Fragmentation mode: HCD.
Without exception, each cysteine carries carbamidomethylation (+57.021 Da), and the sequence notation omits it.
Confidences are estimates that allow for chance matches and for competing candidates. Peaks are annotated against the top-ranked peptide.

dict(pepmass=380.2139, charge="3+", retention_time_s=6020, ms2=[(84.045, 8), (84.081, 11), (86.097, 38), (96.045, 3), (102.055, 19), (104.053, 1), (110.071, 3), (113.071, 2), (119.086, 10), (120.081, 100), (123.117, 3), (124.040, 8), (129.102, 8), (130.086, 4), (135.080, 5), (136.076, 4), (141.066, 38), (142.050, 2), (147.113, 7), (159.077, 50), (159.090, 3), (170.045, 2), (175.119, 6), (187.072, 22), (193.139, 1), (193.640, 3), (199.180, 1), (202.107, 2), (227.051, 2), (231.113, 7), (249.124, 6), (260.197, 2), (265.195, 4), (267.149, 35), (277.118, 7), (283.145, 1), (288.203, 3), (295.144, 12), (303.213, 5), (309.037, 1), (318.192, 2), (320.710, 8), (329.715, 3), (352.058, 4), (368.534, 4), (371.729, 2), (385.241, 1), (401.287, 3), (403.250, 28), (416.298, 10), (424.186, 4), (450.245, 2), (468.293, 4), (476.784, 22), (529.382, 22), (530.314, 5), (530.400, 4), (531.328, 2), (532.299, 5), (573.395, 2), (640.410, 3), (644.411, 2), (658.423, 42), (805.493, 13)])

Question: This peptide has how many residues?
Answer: The peptide has 9 residues.

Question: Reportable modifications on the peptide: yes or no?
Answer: No, none to report.

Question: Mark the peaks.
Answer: 147.113 y1 | 303.213 y2 | 416.298 y3 | 529.382 y4 | 265.195 y4++ | 658.423 y5 | 329.715 y5++ | 805.493 y6 | 403.250 y6++ | 476.784 y7++ | 318.192 y7+++ | 187.072 b2 | 129.102 y1-H2O | 130.086 y1-NH3 | 640.410 y5-H2O | 320.710 y5-H2O++ | 532.299 y8-H2O++ | 159.077 a2 | 249.124 int. EF-CO | 267.149 int. FF-CO | 277.118 int. EF | 295.144 int. FF | 424.186 int. EFF | 84.045 immonium E-H2O | 84.081 immonium K-NH3 | 86.097 immonium L/I | 102.055 immonium E | 120.081 immonium F

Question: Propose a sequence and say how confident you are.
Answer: GEFFELIRK
Confidence in the match: 99%